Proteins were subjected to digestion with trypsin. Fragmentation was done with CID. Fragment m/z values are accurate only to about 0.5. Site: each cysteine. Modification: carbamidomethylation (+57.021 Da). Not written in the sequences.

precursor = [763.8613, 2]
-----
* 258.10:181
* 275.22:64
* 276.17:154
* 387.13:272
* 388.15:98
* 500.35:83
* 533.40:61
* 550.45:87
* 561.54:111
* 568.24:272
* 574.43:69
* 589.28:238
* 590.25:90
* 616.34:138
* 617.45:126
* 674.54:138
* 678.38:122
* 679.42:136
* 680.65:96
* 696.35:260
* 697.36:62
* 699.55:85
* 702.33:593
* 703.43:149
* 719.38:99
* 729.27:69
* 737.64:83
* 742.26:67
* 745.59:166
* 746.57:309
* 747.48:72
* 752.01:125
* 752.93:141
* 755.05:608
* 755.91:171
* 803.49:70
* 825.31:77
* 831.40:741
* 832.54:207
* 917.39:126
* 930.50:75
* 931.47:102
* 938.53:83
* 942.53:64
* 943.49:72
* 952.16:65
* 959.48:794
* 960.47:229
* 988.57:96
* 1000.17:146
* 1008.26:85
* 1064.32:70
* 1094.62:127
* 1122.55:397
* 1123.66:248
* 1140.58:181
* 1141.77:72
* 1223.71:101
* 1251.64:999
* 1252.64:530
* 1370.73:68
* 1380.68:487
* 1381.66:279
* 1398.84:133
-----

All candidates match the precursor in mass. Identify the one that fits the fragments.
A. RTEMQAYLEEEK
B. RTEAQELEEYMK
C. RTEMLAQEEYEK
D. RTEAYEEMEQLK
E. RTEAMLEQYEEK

The answer is RTEAMLEQYEEK, option E. Ion matches (b and y): 9 for A, 6 for B, 12 for C, 6 for D and 17 for E.

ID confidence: secure
Peak assignments: 1251.64 (b_10), 959.48 (b_8), 831.40 (b_7), 755.05 (prec-18(2+)), 702.33 (b_6), 1252.64 (b_10 isotope), 1380.68 (b_11), 1122.55 (b_9), 1381.66 (b_11 isotope), 387.13 (b_3), 568.24 (y_4), 696.35 (y_5), 1123.66 (b_9 isotope), 589.28 (b_5), 960.47 (b_8 isotope), 832.54 (b_7 isotope), 1140.58 (y_9), 258.10 (b_2), 276.17 (y_2), 703.43 (b_6 isotope), 678.38 (y_5-18), 931.47 (a_8), 590.25 (b_5 isotope), 938.53 (y_7), 825.31 (y_6), 1141.77 (y_9 isotope), 803.49 (a_7), 1370.73 (y_11), 942.53 (b_8-17), 697.36 (y_5 isotope)